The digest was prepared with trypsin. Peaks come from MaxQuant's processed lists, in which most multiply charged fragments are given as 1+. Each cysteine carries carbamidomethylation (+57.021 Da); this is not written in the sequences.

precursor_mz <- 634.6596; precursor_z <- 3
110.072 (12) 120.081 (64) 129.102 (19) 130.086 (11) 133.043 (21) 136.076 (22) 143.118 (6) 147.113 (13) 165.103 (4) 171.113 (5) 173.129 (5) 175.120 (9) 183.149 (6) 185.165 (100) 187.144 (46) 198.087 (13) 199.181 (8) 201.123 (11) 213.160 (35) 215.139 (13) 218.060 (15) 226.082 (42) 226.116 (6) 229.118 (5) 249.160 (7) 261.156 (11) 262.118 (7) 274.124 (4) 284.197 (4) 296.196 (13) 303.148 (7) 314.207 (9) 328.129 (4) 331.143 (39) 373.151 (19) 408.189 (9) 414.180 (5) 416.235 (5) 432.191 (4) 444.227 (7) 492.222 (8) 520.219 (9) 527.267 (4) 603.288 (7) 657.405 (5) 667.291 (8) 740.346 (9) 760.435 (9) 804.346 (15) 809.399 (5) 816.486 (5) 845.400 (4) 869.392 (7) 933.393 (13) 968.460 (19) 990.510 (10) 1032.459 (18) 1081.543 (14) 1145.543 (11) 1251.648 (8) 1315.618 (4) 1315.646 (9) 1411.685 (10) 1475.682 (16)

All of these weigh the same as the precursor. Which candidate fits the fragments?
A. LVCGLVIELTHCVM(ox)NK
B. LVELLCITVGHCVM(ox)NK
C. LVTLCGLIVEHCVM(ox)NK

The answer is C, LVTLCGLIVEHCVM(ox)NK.

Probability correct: 99%
Ions assigned:
147.113  y1
261.156  y2
408.189  y3
667.291  y5
804.346  y6
933.393  y7
1032.459  y8
1145.543  y9
1315.646  y11
1475.682  y12
845.400  y14 2+
213.160  b2
314.207  b3
129.102  y1-H2O
130.086  y1-NH3
603.288  y5-CH4SO
740.346  y6-CH4SO
869.392  y7-CH4SO
968.460  y8-CH4SO
1081.543  y9-CH4SO
1251.648  y11-CH4SO
1411.685  y12-CH4SO
296.196  b3-H2O
185.165  a2
284.197  int. GLI
331.143  int. LCG
432.191  int. TLCG
444.227  int. LCGL
110.072  H immonium
133.043  C(cam) immonium